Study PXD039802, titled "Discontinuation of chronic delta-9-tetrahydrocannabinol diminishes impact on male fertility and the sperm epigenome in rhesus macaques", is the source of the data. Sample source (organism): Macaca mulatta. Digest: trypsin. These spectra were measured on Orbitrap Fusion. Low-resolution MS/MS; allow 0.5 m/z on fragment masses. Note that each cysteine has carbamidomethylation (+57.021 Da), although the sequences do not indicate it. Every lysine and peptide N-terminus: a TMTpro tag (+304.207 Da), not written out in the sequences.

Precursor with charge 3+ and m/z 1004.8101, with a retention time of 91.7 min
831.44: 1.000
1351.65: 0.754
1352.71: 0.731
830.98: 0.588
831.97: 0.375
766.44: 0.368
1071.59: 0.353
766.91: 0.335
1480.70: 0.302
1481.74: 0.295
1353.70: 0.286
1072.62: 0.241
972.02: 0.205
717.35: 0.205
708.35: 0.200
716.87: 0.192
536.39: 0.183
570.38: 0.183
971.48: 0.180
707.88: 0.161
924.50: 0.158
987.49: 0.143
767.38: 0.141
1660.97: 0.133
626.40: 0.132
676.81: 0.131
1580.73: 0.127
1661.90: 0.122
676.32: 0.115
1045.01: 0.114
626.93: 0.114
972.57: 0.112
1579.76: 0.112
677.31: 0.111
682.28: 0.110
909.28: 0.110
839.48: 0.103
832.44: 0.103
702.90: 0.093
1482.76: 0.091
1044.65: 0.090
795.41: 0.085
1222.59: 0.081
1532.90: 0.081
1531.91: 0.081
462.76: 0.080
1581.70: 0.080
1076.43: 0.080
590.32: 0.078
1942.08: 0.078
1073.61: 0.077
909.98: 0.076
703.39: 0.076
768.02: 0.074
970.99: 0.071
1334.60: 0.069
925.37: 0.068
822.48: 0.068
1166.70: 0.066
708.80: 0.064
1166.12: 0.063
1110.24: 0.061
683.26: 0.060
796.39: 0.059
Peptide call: HQPQ(deam)EFPTYVEPTNDEICEAFR
Confidence: 0.50
Next best: HQPQEFPTYVEPTN(deam)DEICEAFR - 0.15; HQ(deam)PQEFPTYVEPTNDEICEAFR - 0.10
Precursor neutral mass: 3011.408 Da
Peak assignments (best match):
462.76	y7²⁺
570.38	b2
676.32	y11²⁺
682.28	y5
683.26	y5 iso1
717.35	b9²⁺
766.91	b10²⁺
795.41	y6
822.48	b11-H2O²⁺
831.44	b11²⁺
924.50	y7
970.99	y16²⁺
987.49	b14²⁺
1044.65	y17²⁺
1166.12	b17²⁺
1334.60	y11-NH3
1351.65	y11
1352.71	y11 iso1
1480.70	y12
1481.74	y12 iso1
1579.76	y13
1580.73	y13 iso1